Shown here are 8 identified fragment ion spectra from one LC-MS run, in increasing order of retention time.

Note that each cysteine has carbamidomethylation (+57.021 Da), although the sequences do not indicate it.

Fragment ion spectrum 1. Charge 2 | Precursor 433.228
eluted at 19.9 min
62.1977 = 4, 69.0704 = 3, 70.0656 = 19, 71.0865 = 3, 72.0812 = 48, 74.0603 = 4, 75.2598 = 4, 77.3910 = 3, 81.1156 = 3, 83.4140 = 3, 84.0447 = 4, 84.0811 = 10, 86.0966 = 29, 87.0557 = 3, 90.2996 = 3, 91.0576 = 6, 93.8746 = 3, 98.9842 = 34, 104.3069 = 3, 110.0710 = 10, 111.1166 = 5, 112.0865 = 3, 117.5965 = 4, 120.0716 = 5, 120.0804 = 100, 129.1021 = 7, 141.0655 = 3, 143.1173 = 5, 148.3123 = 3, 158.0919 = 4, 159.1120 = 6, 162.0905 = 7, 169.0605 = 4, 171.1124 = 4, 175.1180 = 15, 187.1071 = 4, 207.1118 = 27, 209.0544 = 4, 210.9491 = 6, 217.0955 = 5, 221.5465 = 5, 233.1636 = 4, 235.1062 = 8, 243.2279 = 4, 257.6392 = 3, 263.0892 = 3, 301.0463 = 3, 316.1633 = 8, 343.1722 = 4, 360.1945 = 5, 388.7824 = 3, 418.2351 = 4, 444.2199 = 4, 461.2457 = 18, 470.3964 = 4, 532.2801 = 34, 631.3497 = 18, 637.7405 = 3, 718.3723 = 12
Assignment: FSVATGQR [firm, 99%]
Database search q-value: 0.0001
Peak labels: 72.0812: immonium V | 74.0603: immonium T | 84.0447: immonium Q-NH3 | 112.0865: immonium R-NH3 | 120.0804: immonium F | 143.1173: int. VA-CO | 158.0919: y1-NH3+ | 159.1120: int. SV-CO | 171.1124: int. VA | 175.1180: y1+ | 187.1071: int. SV | 207.1118: a2+ | 217.0955: b2-H2O+ | 235.1062: b2+ | 257.6392: y5-H2O++ | 316.1633: b3-H2O+ | 343.1722: y3-NH3+ | 360.1945: y3+ | 444.2199: y4-NH3+ | 461.2457: y4+ | 532.2801: y5+ | 631.3497: y6+ | 718.3723: y7+

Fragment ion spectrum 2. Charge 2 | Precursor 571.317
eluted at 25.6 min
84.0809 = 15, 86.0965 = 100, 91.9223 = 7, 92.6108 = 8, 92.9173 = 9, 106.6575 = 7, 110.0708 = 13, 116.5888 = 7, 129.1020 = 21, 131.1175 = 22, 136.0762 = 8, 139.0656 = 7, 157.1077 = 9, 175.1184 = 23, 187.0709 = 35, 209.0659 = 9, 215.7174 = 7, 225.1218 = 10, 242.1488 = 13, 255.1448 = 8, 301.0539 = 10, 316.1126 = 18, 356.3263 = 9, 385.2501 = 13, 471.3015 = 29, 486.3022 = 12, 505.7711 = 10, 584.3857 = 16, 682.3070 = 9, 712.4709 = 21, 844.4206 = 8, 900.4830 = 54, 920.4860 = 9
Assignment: IQGSGNVTPLR [good, 90%]
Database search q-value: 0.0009
Peak labels: 86.0965: immonium L/I | 157.1077: y1-H2O+ | 175.1184: y1+ | 225.1218: b2-NH3+ | 242.1488: b2+ | 385.2501: y3+ | 486.3022: y4+ | 505.7711: y10-H2O++ | 900.4830: y9+

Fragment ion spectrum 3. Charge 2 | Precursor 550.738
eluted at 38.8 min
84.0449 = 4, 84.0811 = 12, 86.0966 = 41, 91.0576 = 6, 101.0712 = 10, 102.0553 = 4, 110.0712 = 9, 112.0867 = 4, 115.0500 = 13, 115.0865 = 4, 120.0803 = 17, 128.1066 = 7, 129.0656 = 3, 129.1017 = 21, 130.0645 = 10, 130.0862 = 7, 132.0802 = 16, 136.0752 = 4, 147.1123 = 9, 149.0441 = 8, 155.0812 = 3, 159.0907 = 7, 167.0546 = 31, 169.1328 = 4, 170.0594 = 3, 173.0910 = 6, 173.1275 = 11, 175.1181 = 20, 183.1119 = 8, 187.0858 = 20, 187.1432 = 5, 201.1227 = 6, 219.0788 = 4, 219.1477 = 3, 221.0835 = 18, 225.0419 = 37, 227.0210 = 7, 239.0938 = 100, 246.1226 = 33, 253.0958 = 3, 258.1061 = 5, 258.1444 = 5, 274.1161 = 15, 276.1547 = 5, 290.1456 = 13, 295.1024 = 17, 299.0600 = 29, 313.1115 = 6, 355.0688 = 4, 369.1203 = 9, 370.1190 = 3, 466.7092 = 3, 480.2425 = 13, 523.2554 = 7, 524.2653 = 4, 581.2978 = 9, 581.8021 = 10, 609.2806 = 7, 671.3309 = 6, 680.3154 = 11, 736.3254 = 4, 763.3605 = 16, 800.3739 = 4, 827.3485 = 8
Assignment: SWM(ox)AEGFEK [firm, 99%]
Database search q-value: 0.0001
Peak labels: 84.0449: immonium E-H2O | 84.0811: immonium K-NH3 | 102.0553: immonium E | 120.0803: immonium F | 129.1017: y1-H2O+ | 130.0862: y1-NH3+ | 147.1123: y1+ | 159.0907: immonium W | 246.1226: a2+ | 258.1444: y2-H2O+ | 274.1161: b2+ | 276.1547: y2+ | 480.2425: y4+ | 609.2806: y5+ | 680.3154: y6+ | 763.3605: y7-CH4SO+ | 827.3485: y7+

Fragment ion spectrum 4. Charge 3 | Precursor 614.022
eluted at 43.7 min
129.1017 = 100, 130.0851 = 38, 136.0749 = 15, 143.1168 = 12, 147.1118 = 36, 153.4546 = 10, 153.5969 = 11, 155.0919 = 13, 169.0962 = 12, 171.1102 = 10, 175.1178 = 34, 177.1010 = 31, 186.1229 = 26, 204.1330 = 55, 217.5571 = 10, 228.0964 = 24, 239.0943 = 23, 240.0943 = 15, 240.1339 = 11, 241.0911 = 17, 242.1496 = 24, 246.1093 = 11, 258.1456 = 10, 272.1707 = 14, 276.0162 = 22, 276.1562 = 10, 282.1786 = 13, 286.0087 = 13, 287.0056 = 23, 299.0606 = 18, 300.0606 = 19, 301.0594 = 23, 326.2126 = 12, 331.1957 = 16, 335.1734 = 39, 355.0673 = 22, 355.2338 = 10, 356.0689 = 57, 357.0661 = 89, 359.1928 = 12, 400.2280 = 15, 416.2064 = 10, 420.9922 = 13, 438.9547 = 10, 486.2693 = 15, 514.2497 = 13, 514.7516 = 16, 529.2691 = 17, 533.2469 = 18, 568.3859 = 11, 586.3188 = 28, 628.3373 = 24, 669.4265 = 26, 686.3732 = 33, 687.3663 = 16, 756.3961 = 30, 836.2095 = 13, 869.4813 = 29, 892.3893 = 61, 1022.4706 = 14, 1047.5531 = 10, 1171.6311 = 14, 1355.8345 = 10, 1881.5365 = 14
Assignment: KGLVAVTPPYKPALEEK [good, 90%]
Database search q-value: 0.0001
Peak labels: 129.1017: y1-H2O+ | 130.0851: y1-NH3+ | 136.0749: immonium Y | 147.1118: y1+ | 169.0962: b2-NH3+ | 186.1229: b2+ | 258.1456: y2-H2O+ | 276.1562: y2+ | 282.1786: b3-NH3+ | 326.2126: b7-H2O++ | 335.1734: y6-NH3++ | 486.2693: int. PPYK | 568.3859: b6+ | 586.3188: y10++ | 628.3373: y11-NH3++ | 669.4265: b7+ | 686.3732: y6+ | 1171.6311: y10+

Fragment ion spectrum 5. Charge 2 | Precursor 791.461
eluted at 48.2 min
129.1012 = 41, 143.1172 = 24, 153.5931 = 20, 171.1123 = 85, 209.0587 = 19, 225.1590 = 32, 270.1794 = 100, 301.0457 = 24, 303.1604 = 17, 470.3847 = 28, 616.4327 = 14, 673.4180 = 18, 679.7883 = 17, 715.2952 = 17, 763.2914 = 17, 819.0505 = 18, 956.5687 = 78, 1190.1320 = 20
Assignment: GIVLNEPSVVAVEKK [good, 90%]
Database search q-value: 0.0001
Peak labels: 129.1012: y1-H2O+ | 143.1172: a2+ | 171.1123: b2+ | 270.1794: b3+ | 673.4180: y6+ | 956.5687: y9+

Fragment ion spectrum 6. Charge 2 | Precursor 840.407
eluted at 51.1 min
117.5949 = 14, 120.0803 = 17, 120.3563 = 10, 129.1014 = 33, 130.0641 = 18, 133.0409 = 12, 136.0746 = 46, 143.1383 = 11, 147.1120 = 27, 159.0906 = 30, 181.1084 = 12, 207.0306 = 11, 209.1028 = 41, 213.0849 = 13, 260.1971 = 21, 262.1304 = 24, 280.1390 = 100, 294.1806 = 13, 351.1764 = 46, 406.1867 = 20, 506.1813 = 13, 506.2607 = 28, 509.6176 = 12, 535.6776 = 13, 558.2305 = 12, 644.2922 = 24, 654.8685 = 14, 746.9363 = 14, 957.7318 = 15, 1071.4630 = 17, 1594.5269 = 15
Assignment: AAHAYEQATQWYLK [good, 90%]
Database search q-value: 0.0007
Peak labels: 129.1014: y1-H2O+ | 136.0746: immonium Y | 147.1120: y1+ | 159.0906: immonium W | 181.1084: int. AH-CO | 209.1028: int. AH | 260.1971: y2+ | 262.1304: b3-H2O+ | 280.1390: b3+ | 351.1764: b4+

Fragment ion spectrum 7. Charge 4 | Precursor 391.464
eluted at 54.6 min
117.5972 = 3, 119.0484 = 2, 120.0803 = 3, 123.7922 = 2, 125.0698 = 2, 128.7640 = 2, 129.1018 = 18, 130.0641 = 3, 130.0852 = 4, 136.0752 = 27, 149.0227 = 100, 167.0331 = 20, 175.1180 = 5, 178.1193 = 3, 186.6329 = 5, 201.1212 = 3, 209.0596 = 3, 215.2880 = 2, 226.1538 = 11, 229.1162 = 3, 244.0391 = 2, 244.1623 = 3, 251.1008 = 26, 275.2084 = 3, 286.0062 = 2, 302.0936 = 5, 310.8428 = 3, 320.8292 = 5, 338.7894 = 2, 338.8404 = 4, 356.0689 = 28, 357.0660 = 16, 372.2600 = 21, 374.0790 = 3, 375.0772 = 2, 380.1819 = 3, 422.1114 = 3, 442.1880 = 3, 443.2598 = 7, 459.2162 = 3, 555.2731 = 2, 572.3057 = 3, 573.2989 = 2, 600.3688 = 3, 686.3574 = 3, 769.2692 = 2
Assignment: SKENLLDYLDPKK [good, 90%]
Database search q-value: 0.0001
Peak labels: 129.1018: y1-H2O+ | 130.0852: y1-NH3+ | 136.0752: immonium Y | 178.1193: y3-NH3++ | 186.6329: y3++ | 275.2084: y2+ | 372.2600: y3+ | 442.1880: b4-NH3+ | 459.2162: b4+ | 555.2731: b5-NH3+ | 572.3057: b5+ | 600.3688: y5+

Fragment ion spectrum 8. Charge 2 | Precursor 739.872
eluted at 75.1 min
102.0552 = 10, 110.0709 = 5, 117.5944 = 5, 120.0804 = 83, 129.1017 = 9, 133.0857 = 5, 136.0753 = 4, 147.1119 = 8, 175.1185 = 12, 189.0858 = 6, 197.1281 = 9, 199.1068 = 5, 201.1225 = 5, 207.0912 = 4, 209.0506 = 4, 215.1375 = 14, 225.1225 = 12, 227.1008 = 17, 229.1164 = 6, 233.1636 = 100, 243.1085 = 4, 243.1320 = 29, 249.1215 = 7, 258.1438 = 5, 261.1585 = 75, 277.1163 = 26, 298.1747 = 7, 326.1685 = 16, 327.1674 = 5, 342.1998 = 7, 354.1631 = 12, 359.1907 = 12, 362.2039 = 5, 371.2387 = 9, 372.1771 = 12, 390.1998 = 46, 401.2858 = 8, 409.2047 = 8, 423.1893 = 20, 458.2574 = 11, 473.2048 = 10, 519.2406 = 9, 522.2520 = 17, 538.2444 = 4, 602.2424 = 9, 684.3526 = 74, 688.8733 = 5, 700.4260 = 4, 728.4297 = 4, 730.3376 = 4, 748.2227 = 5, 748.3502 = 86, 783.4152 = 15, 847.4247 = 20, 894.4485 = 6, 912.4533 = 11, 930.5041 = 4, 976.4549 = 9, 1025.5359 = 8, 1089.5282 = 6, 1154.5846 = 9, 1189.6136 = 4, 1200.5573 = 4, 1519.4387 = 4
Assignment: LFELEVPEVM(ox)EK [firm, 99%]
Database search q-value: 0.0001
Peak labels: 102.0552: immonium E | 120.0804: immonium F | 129.1017: y1-H2O+ | 147.1119: y1+ | 197.1281: int. VP | 199.1068: int. PE-CO | 201.1225: int. EV-CO | 215.1375: int. EL-CO | 225.1225: int. EL-H2O | 227.1008: int. PE | 229.1164: int. EV | 233.1636: a2+ | 243.1320: int. EL | 249.1215: int. FE-CO | 258.1438: y2-H2O+ | 261.1585: b2+ | 277.1163: int. FE | 326.1685: int. EVP | 342.1998: int. LEV | 354.1631: int. ELE-H2O | 359.1907: y3-CH4SO+ | 362.2039: a3+ | 372.1771: int. ELE | 390.1998: b3+ | 423.1893: y3+ | 458.2574: y4-CH4SO+ | 473.2048: int. PEVM(ox) | 519.2406: int. FELE | 522.2520: y4+ | 602.2424: int. PEVM(ox)E | 684.3526: y6-CH4SO+ | 730.3376: y6-H2O+ | 748.3502: y6+ | 783.4152: y7-CH4SO+ | 847.4247: y7+ | 976.4549: y8+ | 1089.5282: y9+ | 1154.5846: y10-CH4SO+ | 1200.5573: y10-H2O+

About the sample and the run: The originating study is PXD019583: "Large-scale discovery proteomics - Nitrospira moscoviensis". Sample source (organism): Nitrospira moscoviensis. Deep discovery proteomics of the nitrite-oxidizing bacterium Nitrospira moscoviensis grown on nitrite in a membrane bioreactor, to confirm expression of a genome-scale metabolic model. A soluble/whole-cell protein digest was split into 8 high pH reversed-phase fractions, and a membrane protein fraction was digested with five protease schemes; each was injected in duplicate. Sample conditions: run type: fraction series; strain: M-1; genome: NZ_CP011801.1; material: cells; medium: NOB mineral salts medium with nitrite; setting: membrane bioreactor, steady state; extract: soluble protein fraction, high pH reversed-phase fractionated; fraction: high pH fraction 4. The peptides come from proteins digested with trypsin. The measurements were made on Q Exactive.